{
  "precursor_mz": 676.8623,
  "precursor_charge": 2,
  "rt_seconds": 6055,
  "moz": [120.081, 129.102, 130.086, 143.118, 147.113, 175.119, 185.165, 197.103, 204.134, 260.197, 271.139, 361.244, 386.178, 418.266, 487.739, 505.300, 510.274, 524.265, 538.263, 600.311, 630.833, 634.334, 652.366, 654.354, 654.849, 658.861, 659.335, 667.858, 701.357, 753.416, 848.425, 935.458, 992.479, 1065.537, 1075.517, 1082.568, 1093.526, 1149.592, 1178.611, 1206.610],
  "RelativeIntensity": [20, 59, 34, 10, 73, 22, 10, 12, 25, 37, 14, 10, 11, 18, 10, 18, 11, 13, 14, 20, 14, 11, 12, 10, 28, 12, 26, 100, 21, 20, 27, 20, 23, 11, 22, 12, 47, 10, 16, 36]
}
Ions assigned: {"147.113": "y1", "260.197": "y2", "361.244": "y3", "418.266": "y4", "505.300": "y5", "652.366": "y6", "753.416": "y7", "1082.568": "y10", "386.178": "b3", "600.311": "b5", "701.357": "b6", "848.425": "b7", "935.458": "b8", "992.479": "b9", "1093.526": "b10", "1206.610": "b11", "129.102": "y1-H2O", "130.086": "y1-NH3", "1065.537": "y10-NH3", "487.739": "b9-H2O 2+", "1075.517": "b10-H2O", "538.263": "b10-H2O 2+", "1178.611": "a11", "667.858": "prec-H2O 2+", "120.081": "immonium F"}
Interpretation: [Carbamidomethyl]-GRDTITFSGTLK (prob. 55%) or GRD[Carbamidomethyl]TITFSGTLK (prob. 10%) or none of these (prob. 35%)
Same sequence; the site is what is uncertain.
Measured neutral mass: 1351.710 Da

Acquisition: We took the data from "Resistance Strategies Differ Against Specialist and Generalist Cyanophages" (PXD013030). Proteolytic enzyme: trypsin. Fragmentation by HCD; spectra measured on Q Exactive.